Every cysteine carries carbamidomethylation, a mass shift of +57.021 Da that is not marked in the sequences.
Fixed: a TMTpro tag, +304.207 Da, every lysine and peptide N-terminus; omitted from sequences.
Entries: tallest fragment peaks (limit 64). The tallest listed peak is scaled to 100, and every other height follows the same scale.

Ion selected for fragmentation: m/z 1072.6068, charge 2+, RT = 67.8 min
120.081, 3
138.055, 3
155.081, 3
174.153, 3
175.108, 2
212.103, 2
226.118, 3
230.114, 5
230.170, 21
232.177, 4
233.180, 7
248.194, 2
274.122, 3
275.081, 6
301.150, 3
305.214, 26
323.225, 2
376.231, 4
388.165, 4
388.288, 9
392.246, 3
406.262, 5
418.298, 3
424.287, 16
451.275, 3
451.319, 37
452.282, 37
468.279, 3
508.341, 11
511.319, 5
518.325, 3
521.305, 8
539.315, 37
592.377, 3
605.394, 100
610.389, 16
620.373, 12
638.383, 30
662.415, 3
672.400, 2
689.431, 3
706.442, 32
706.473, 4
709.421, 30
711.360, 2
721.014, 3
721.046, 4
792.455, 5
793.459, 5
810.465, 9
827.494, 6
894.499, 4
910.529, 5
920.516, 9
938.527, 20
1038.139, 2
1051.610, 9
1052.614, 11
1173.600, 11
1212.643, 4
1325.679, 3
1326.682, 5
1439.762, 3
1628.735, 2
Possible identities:
1. FSVATQICNITPGK [99%]
PTMs: only the fixed ones
Formula: C83[13C]14H160N20[15N]4O27S
Explained intensity: 77%
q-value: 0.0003
Ion assignments: 120.08 = imm F; 155.08 = int. PG; 212.10 = int. TQ-18; 230.11 = int. TQ; 274.12 = int. IC; 275.08 = int. CN; 301.15 = int. ATQ; 305.21 = tag ion; 388.17 = int. ICN; 424.29 = a1; 451.32 = y1; 452.28 = b1; 508.34 = y2; 511.32 = a2; 521.31 = b2-18; 539.32 = b2; 605.39 = y3; 610.39 = a3; 620.37 = b3-18; 638.38 = b3; 706.44 = y4; 709.42 = b4; 792.46 = b5-18; 810.47 = b5; 910.53 = a6; 920.52 = b6-18; 938.53 = b6; 1051.61 = b7; 1052.61 = b7 13C; 1325.68 = b9

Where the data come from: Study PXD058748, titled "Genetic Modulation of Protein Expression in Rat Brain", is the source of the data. Biological source: Rattus norvegicus. Sample conditions: material: whole brain. The digestion used trypsin. Mass spectrometer: Orbitrap Fusion. Fragmentation method: HCD.